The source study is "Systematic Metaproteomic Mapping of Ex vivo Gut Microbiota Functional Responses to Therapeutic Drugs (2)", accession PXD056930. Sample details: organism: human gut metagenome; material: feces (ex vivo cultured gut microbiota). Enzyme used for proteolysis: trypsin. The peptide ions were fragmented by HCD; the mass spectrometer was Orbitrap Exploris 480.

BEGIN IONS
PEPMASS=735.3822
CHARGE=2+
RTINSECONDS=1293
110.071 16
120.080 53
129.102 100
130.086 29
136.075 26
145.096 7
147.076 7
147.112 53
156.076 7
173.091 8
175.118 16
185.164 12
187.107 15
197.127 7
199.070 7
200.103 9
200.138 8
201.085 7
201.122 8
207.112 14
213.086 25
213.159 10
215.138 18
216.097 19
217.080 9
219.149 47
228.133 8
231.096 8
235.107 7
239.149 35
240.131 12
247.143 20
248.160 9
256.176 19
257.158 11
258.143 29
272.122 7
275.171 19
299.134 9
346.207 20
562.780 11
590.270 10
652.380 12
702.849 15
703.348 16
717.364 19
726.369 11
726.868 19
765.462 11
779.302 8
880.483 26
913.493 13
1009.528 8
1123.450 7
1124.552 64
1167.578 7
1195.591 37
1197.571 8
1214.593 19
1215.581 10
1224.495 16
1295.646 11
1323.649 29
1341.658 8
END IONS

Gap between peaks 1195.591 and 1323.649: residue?
The spacing comes out at 128.058. That corresponds to glutamine (Q), residue mass 128.059.

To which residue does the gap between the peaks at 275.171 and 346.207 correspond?
A difference of 71.036 is observed; it matches alanine (A), residue mass 71.037.

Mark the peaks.
  129.102 y1-H2O
  130.086 y1-NH3
  147.112 y1
  200.103 AQ internal
  239.149 b2-NH3
  256.176 b2
  257.158 y2-H2O
  258.143 y2-NH3
  275.171 y2
  346.207 y3
  562.780 b10++
  590.270 y5
  652.380 b6
  726.369 prec-H2O++
  726.868 prec-NH3++
  765.462 b7
  880.483 b8
  1009.528 b9
  1124.552 b10
  1195.591 b11
  1197.571 y11-NH3
  1214.593 y11
  1295.646 a12
  1323.649 b12

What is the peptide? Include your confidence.
#1 VRPLGEIDEDAQK (near certain, 99%)

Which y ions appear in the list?
y1, y2, y3, y5 and y11.

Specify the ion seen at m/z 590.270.
You are looking at y5 at m/z 590.270, which corresponds to the last 5 residues (EDAQK), charge 1+.

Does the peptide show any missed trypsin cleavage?
None present.

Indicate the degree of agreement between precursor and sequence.
The calculated m/z equals 735.3834; accordingly, the error equals -1.6 ppm.